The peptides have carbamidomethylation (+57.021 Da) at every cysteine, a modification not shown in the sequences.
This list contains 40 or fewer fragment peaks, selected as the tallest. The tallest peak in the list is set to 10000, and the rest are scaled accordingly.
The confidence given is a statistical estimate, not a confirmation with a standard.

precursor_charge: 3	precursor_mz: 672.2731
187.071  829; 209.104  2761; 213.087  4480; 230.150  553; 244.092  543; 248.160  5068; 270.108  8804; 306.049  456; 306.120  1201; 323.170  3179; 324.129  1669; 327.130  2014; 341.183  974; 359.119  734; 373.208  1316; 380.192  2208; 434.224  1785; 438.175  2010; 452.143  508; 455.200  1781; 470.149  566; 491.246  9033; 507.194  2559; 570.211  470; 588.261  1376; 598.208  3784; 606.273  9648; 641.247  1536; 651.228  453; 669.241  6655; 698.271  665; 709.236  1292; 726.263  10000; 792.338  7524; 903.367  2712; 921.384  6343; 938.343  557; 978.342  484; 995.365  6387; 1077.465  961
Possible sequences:
1. HADNCAGPDGVEGEN(+0.98)GGETK (99%)
Modified residues: deamidation on N15 | Calculated mass: 2013.7970 Da | Error: +0.2 ppm | Matched intensity: 88% | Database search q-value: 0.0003 | Protein match: Transcriptional repressor CTCF (CTCF, P49711) | Organism: Homo sapiens
Fragment matches:
248.160: y2
434.224: y4
491.246: y5
606.273: y6
792.338: y8
921.384: y9
1077.465: y11
209.104: b2
324.129: b3
438.175: b4
598.208: b5
669.241: b6
726.263: b7
938.343: b9
995.365: b10
230.150: y2-H2O
588.261: y6-H2O
903.367: y9-H2O
306.120: b3-H2O
651.228: b6-H2O
709.236: b7-NH3
978.342: b10-NH3
570.211: a5
641.247: a6
698.271: a7
187.071: internal AD
213.087: internal PD
244.092: internal GGE
270.108: internal GPD
327.130: internal GPDG
359.119: internal GEN(+0.98)G

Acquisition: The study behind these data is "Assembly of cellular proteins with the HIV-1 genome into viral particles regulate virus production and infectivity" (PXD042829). Species: Homo sapiens. The sample: strain: SupT1; material: whole-cell lysate; dataset: whole-cell proteome. Proteolysis was carried out with trypsin. Data were collected on Q Exactive. Fragment peaks have been charge-reduced to 1+ wherever their charge could be determined.